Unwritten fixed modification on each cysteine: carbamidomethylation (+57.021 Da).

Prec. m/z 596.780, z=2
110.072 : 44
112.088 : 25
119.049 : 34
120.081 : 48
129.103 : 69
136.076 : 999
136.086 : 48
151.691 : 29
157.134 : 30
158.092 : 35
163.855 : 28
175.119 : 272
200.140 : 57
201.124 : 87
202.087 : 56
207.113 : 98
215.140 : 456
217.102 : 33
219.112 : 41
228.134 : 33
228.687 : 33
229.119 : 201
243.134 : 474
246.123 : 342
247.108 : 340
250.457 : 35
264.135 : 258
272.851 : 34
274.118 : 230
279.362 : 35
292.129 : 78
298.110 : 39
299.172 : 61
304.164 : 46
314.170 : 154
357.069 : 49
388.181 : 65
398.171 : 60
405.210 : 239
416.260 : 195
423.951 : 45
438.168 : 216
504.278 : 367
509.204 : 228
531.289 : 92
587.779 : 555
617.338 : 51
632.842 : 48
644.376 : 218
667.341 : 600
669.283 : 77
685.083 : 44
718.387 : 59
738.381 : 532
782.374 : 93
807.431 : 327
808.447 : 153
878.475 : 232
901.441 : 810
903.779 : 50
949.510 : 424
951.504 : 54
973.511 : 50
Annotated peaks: [(175.12, "y1 +R"), (304.16, "y2 +E"), (405.21, "y3 +T"), (504.28, "y4 +V"), (667.34, "y5 +Y"), (738.38, "y6 +A"), (901.44, "y7 +Y"), (292.13, "b2 +QY"), (158.09, "y1-17"), (388.18, "y3-17"), (274.12, "b2-18"), (438.17, "b3-17"), (509.20, "b4-17"), (264.14, "a2"), (587.78, "precursor-18^2+"), (201.12, "internal VT"), (398.17, "internal YYA"), (112.09, "imm. R-17"), (136.08, "imm. Y")]
Peptide: QYYAYVTER [fairly high]
Modifications: none; Monoisotopic mass: 1191.5560 Da; Share of listed intensity explained: 53%; Source protein: Probable ATP-dependent RNA helicase DDX6 (DDX6, P26196); Location: 311-319; Organism: Homo sapiens; Observed mass: 1191.545 Da; Order taken from the database: Q1-Y2

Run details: Species: Homo sapiens. Precursor fragmentation: HCD.